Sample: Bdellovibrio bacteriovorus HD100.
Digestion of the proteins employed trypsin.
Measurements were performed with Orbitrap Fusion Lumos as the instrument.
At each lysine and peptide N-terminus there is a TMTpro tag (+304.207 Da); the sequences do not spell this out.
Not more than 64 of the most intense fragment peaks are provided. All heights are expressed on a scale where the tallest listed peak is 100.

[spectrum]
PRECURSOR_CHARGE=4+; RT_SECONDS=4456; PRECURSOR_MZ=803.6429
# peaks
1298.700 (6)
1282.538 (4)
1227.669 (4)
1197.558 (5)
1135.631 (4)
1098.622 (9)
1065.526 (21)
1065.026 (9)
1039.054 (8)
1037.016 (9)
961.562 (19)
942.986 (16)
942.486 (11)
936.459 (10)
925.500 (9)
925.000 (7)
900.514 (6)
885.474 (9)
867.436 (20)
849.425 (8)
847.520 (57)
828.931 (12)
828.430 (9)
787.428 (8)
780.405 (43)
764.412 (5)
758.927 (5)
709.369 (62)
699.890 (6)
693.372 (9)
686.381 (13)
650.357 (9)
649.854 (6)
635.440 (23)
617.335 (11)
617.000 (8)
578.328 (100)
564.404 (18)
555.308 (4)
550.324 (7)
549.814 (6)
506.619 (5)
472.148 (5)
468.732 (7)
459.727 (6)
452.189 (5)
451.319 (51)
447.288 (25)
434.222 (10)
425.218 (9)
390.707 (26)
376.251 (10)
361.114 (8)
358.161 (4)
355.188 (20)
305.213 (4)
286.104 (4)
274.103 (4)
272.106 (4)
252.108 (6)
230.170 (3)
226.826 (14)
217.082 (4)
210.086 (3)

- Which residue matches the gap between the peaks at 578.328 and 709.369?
  The two peaks differ by 131.041; this matches methionine (M), residue mass 131.040.

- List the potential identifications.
  AAMMASSEGGMDIEEVAEHNPDAIK (99%)

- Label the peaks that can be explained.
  [(451.319, "y1"), (564.404, "y2"), (635.440, "y3"), (847.520, "y5"), (961.562, "y6"), (1098.622, "y7"), (549.814, "y7 2+"), (1227.669, "y8"), (1298.700, "y9"), (649.854, "y9 2+"), (828.430, "y12 2+"), (942.486, "y14 2+"), (1065.026, "y17 2+"), (376.251, "b1"), (447.288, "b2"), (578.328, "b3"), (709.369, "b4"), (780.405, "b5"), (867.436, "b6"), (1197.558, "b10"), (849.425, "b6-H2O"), (936.459, "b7-H2O"), (217.082, "int. SE"), (252.108, "int. HN"), (274.103, "int. SEG"), (358.161, "int. DIE"), (361.114, "int. GGMD"), (452.189, "int. AEHN"), (305.213, "intact tag"), (650.357, "y9 2+ M+1"), (828.931, "y12 2+ M+1"), (942.986, "y14 2+ M+1"), (1065.526, "y17 2+ M+1")]

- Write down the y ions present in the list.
  y1, y2, y3, y5, y6, y7, y8, y9, y12, y14 and y17.